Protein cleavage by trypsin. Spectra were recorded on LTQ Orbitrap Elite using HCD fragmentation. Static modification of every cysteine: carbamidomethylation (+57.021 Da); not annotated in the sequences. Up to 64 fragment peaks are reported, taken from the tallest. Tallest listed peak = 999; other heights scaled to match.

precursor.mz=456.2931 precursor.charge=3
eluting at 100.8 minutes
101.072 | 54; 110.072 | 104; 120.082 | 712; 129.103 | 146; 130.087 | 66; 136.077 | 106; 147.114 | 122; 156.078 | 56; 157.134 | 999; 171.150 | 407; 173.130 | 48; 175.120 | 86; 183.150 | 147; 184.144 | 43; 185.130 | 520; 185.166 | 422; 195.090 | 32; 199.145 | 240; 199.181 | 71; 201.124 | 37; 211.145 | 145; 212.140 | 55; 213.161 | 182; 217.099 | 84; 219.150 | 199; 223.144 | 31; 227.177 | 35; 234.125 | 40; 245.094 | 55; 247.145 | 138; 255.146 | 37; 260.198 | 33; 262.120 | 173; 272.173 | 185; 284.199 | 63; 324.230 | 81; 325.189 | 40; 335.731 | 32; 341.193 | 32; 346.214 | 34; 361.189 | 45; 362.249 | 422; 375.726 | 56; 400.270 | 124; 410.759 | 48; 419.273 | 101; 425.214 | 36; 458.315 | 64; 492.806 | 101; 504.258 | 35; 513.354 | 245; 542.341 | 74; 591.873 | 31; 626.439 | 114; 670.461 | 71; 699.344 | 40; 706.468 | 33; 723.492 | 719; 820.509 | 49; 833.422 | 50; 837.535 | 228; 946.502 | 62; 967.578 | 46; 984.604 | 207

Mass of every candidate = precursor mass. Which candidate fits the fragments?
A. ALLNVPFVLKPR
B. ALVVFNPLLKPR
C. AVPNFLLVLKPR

B
For the b and y ions, the match counts are 6 for A, 15 for B and 4 for C.

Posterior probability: 99%
Marked peaks: F immonium = 120.082 | a2 = 157.134 | int(VV-CO) = 171.150 | y1 = 175.120 | int(PL-CO) = 183.150 | b2 = 185.130 | int(LV-CO) = 185.166 | int(VV) = 199.145 | int(LL-CO) = 199.181 | int(PL) = 211.145 | int(LV) = 213.161 | int(VF-CO) = 219.150 | int(LL) = 227.177 | int(FN-CO) = 234.125 | int(VF) = 247.145 | y2-NH3 = 255.146 | int(FN) = 262.120 | y2 = 272.173 | b3 = 284.199 | int(PLL) = 324.230 | int(NPL) = 325.189 | int(VVF) = 346.214 | int(VFN) = 361.189 | y6 2+ = 362.249 | y3 = 400.270 | y7-NH3 2+ = 410.759 | y7 2+ = 419.273 | y8 2+ = 492.806 | y4 = 513.354 | y9 2+ = 542.341 | y10 2+ = 591.873 | y5 = 626.439 | y6-NH3 = 706.468 | y6 = 723.492 | y7-NH3 = 820.509 | y7 = 837.535 | y8-NH3 = 967.578 | y8 = 984.604